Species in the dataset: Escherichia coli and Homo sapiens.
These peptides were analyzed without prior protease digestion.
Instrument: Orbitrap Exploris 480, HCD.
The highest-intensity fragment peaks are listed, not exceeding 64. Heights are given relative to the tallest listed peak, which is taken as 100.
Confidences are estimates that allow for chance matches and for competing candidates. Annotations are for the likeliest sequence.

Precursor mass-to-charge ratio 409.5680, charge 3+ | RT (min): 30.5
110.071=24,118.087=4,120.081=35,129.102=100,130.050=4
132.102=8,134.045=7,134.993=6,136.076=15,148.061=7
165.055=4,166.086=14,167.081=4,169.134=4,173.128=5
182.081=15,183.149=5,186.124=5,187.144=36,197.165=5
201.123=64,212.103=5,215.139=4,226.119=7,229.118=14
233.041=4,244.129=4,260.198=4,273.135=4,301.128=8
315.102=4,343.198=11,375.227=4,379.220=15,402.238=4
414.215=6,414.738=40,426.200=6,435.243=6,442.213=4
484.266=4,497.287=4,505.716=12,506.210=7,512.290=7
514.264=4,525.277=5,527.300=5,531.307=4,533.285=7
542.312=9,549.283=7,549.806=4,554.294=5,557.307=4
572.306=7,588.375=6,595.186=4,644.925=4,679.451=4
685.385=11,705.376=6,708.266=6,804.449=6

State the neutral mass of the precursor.
1225.682 Da, i.e. (m/z − 1.00728) × 3.

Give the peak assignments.
mz,ion
132.102,y1 +L
260.198,y2 +K
375.227,y3 +D
685.385,y6 +PNV
343.198,y6++
549.806,y9++ +IYH
542.312,b4
804.449,y7-H2O
525.277,b4-NH3
110.071,Imm-H
136.076,Imm-Y

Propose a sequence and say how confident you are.
KIYHPNVDKL [0.99]

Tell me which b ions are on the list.
b4.